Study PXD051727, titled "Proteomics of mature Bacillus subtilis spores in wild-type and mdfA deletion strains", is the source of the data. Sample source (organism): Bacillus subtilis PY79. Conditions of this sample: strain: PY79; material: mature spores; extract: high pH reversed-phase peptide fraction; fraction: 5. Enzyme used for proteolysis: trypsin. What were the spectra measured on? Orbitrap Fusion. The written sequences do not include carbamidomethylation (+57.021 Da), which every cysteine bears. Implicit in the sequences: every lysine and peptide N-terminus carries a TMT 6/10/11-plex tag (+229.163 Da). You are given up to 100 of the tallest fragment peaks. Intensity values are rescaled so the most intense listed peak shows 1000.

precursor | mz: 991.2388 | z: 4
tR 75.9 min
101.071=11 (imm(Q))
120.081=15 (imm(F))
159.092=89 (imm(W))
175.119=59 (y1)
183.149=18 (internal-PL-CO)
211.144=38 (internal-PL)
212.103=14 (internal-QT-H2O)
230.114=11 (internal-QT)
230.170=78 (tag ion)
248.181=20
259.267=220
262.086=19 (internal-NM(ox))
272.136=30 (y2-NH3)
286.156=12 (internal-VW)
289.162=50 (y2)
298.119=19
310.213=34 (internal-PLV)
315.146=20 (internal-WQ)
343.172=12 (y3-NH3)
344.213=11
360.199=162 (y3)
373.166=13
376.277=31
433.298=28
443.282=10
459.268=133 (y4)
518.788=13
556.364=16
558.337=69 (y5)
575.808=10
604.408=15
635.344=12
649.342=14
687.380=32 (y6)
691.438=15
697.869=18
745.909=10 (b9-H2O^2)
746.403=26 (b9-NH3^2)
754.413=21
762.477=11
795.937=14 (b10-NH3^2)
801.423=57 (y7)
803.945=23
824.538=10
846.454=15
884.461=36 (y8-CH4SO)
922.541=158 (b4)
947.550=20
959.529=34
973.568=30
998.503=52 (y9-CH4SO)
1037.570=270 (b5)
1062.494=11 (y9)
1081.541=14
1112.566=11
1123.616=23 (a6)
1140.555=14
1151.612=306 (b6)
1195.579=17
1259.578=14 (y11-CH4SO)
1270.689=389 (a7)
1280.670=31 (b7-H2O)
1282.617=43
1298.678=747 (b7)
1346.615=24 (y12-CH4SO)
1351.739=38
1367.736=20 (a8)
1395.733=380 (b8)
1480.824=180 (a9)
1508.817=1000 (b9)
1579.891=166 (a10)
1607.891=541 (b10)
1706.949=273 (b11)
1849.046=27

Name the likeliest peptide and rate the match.
GKYDDNFPLVVWQTGSGTQSNM(ox)NM(ox)NEVVANR - 0.99

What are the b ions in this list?
b4, b5, b6, b7, b8, b9, b10 and b11.